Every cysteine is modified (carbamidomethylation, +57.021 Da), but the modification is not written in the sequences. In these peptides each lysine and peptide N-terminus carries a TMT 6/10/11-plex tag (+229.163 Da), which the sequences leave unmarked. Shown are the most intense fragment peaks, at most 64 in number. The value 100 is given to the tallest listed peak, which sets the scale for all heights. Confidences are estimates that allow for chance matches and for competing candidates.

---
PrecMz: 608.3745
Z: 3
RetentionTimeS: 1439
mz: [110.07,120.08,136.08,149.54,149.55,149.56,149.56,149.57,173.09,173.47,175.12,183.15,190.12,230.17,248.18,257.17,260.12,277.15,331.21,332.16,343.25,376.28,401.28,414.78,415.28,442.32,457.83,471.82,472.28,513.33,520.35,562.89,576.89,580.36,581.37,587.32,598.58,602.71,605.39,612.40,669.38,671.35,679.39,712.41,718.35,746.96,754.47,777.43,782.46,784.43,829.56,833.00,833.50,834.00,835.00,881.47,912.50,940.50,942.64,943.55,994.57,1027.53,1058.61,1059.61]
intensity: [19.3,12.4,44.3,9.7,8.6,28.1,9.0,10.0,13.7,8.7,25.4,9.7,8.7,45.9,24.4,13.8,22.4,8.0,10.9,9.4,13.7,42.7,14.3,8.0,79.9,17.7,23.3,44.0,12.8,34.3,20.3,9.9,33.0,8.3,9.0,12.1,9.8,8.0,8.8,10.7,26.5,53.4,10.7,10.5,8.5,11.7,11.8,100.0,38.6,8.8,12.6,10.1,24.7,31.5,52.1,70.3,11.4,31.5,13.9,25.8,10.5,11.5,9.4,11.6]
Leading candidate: KIEIPLPNEVGR - confident
Mods: only the fixed ones
Calculated mass: 1822.1082 Da
Error: -3.6 ppm
Share of listed intensity explained: 33%
Backbone bonds with an ion: 6 of 11
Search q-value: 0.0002
Protein: 26S protease subunit RPT4 (26S protease subunit SUG2)-like protein (CTHT_0003750, G0RZQ0)
Position in protein: 300-311
Organism: Chaetomium thermophilum
Explained peaks: 175.12 (y1), 230.17 (intact tag), 331.21 (y3), 415.28 (b3^2), 471.82 (b4^2), 520.35 (b5^2), 576.89 (b6^2), 602.71 (parent-NH3^3), 671.35 (y6), 746.96 (b9^2), 784.43 (y7), 829.56 (b3), 881.47 (y8), 942.64 (b4), 994.57 (y9)

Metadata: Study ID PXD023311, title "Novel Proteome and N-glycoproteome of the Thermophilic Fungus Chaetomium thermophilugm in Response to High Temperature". Sample: Thermochaetoides thermophila. Recorded for this sample: strain: CGMCC 3.17990; material: mycelium; medium: CCM medium; time: 3 days growth; temperature: 30, 50 and 55 °C mixed in one TMT set; fraction: 15. Enzyme used for proteolysis: trypsin. Fragmentation by HCD; spectra measured on Q Exactive Plus.